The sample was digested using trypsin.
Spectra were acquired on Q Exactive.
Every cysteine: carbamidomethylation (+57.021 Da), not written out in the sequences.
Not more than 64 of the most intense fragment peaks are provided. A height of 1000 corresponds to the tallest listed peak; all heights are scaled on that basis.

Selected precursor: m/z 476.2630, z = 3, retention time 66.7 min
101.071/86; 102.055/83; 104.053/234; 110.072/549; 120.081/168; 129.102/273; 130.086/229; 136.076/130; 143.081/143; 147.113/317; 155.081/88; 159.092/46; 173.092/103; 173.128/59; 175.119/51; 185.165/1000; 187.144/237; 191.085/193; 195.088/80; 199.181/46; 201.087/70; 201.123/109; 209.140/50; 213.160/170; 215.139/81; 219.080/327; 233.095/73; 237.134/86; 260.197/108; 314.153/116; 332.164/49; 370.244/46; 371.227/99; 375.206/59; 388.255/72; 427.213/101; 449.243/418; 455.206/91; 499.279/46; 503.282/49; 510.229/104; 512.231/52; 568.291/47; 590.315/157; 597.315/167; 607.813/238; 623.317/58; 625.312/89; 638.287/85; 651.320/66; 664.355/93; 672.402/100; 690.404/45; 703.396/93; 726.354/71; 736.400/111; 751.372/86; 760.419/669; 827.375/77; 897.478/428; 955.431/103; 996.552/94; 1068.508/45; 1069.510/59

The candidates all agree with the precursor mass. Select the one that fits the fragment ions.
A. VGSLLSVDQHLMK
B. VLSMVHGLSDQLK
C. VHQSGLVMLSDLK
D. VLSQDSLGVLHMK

B: VLSMVHGLSDQLK. Matched ions (b and y): 2 for A, 13 for B, 4 for C and 4 for D.

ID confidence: confident
Peak assignments: 101.071 -> imm Q | 104.053 -> imm M | 110.072 -> imm H | 129.102 -> y1-H2O | 130.086 -> y1-NH3 | 147.113 -> y1 | 173.128 -> LS-CO internal | 185.165 -> a2 | 191.085 -> SM-CO internal | 195.088 -> HG internal | 201.123 -> LS internal | 209.140 -> VH-CO internal | 213.160 -> b2 | 219.080 -> SM internal | 237.134 -> VH internal | 260.197 -> y2 | 314.153 -> LSM-H2O internal | 332.164 -> LSM internal | 370.244 -> y3-H2O | 371.227 -> y3-NH3 | 388.255 -> y3 | 449.243 -> y8 2+ | 455.206 -> SMVH internal | 503.282 -> y4 | 590.315 -> y5 | 607.813 -> y11 2+ | 664.355 -> y12 2+ | 703.396 -> y6 | 760.419 -> y7 | 897.478 -> y8 | 996.552 -> y9